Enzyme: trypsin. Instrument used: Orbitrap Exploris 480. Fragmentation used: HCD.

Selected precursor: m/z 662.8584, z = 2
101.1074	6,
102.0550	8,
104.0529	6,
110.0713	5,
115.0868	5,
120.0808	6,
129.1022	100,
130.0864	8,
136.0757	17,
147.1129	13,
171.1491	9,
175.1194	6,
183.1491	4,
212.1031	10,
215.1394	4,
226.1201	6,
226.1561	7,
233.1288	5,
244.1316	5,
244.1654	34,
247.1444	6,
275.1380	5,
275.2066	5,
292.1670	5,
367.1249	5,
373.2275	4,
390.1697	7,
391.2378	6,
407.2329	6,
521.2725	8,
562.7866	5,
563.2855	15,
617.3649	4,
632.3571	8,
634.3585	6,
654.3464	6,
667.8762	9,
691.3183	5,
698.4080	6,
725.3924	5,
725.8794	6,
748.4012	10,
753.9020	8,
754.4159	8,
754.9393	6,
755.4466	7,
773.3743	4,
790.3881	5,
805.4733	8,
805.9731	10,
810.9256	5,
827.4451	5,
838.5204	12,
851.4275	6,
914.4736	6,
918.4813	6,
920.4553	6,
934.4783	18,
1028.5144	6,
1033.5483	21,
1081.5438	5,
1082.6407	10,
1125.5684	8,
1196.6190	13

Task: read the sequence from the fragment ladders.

Charge 2+ and m/z 662.8584 put the neutral mass of the precursor at 1323.702 Da.

y ions: C-terminus first, starting mass water plus a proton (19.018):
y1 147.1129: +128.0951 = K
y2 244.1654: +97.0525 = P
y3 407.2329: +163.0675 = Y
y4 521.2725: +114.0396 = N
y5 634.3585: +113.0860 = L/I
y6 748.4012: +114.0427 = N
y7 934.4783: +186.0771 = W
y8 1033.5483: +99.0700 = V
y9 1196.6190: +163.0707 = Y
Final y -> MH+: 128.09 = K

b-ion series, N-terminus onward, starting at 1.007 (a proton):
b2 292.1670: +291.1597 = tentatively K + Y, order unknown
b3 391.2378: +99.0708 = V
b 918.4813: +527.2435 = unidentified residues
b 1081.5438: +163.0625 = Y
Delta (MH+ - H2O - last b): 225.16 = tentatively K + P, order unknown

KYVWNINYPK matches; calculated mass 1323.698 Da. These steps cannot tell L from I.

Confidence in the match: confident
Peak assignments: 147.1129 -> y(1) +K, 244.1654 -> y(2) +P, 407.2329 -> y(3) +Y, 521.2725 -> y(4) +N, 634.3585 -> y(5) +I, 748.4012 -> y(6) +N, 934.4783 -> y(7) +W, 1033.5483 -> y(8) +V, 1196.6190 -> y(9) +Y, 292.1670 -> b(2) +KY, 391.2378 -> b(3) +V, 918.4813 -> b(7), 1081.5438 -> b(8) +Y, 129.1022 -> y(1)-H2O, 130.0864 -> y(1)-NH3, 226.1561 -> y(2)-H2O, 275.1380 -> b(2)-NH3, 373.2275 -> b(3)-H2O, 101.1074 -> a(1), 654.3464 -> parent-NH3 2+, 136.0757 -> imm. Y